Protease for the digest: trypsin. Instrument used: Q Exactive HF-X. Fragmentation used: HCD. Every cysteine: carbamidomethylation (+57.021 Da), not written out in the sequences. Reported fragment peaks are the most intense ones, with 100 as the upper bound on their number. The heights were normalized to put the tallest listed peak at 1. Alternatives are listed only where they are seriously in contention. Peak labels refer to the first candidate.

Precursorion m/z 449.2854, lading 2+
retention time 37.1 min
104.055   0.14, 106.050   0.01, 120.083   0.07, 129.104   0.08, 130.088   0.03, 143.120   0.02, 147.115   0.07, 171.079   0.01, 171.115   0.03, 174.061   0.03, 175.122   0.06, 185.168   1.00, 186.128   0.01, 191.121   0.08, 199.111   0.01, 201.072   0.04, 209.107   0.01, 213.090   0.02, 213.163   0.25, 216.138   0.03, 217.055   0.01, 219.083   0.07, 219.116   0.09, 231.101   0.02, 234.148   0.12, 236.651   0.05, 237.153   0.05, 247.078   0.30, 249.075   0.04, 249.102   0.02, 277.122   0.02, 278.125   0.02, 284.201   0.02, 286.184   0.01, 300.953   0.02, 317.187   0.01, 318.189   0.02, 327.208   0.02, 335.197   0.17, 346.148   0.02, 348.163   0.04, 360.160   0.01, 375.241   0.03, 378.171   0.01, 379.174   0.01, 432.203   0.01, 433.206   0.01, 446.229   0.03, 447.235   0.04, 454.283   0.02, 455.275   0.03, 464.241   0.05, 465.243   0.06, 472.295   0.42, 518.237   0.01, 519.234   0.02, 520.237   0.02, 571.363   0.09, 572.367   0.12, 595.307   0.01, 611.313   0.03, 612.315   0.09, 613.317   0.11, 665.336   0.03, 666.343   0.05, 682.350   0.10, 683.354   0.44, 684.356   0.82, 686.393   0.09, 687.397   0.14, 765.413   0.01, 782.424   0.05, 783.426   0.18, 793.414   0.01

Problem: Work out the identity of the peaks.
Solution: {"175.122": "y1", "375.241": "y3", "472.295": "y4", "236.651": "y4^2", "571.363": "y5", "286.184": "y5^2", "213.163": "b2", "327.208": "b3", "454.283": "y4-H2O", "185.168": "a2"}

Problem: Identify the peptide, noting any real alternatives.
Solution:
#1 VINVPVTR, 0.95

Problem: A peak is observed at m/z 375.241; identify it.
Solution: Identity of m/z 375.241: y3 - the last 3 residues (VTR), charge 1+.

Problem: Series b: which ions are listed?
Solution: b2 and b3.